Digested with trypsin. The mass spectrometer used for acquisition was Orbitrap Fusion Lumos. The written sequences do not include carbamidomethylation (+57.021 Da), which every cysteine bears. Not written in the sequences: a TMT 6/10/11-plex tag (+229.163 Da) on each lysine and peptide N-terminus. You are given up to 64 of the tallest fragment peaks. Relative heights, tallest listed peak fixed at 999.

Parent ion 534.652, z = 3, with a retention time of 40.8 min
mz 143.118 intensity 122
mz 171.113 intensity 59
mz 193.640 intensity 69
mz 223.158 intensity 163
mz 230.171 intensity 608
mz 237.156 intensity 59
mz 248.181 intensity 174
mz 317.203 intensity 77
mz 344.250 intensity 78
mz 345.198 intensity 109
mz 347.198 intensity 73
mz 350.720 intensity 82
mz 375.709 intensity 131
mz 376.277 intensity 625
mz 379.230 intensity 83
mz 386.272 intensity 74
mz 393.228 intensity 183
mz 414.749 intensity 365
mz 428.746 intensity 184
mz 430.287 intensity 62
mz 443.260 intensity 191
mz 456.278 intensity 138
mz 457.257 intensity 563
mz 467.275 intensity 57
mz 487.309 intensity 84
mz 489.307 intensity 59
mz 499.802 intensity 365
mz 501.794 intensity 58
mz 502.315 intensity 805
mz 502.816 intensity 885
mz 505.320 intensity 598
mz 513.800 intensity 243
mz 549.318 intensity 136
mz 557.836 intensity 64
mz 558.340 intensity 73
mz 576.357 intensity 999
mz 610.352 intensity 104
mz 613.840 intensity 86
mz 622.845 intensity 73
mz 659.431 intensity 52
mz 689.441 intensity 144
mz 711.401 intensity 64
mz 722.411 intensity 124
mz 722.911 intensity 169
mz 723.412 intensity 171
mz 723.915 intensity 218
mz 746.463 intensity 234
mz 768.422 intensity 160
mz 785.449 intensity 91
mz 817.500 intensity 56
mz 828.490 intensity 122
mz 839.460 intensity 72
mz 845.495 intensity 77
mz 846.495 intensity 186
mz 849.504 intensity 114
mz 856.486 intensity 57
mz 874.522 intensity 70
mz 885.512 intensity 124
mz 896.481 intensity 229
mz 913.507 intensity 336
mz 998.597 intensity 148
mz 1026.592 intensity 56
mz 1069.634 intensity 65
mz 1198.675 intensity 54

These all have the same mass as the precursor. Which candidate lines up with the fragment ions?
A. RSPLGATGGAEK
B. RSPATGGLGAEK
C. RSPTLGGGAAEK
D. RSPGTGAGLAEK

D; RSPGTGAGLAEK. Looking at matched b and y ions, we get 10 for A, 13 for B, 10 for C and 20 for D.

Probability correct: 99%
Interpreted peaks: 143.118 is int GL-CO, 171.113 is int GL, 193.640 is b1++, 230.171 is tag ion, 237.156 is b2++, 376.277 is y1, 386.272 is b1, 393.228 is b6++, 428.746 is b7++, 456.278 is b2-NH3, 457.257 is b8++, 487.309 is y2-H2O, 505.320 is y2, 513.800 is b9++, 549.318 is b10++, 576.357 is y3, 610.352 is b4-NH3, 613.840 is b11++, 689.441 is y4, 711.401 is b5-NH3, 746.463 is y5, 768.422 is b6-NH3, 785.449 is b6, 817.500 is y6, 828.490 is a7, 839.460 is b7-NH3, 856.486 is b7, 874.522 is y7, 885.512 is a8, 896.481 is b8-NH3, 913.507 is b8, 998.597 is a9, 1026.592 is b9, 1198.675 is y11-H2O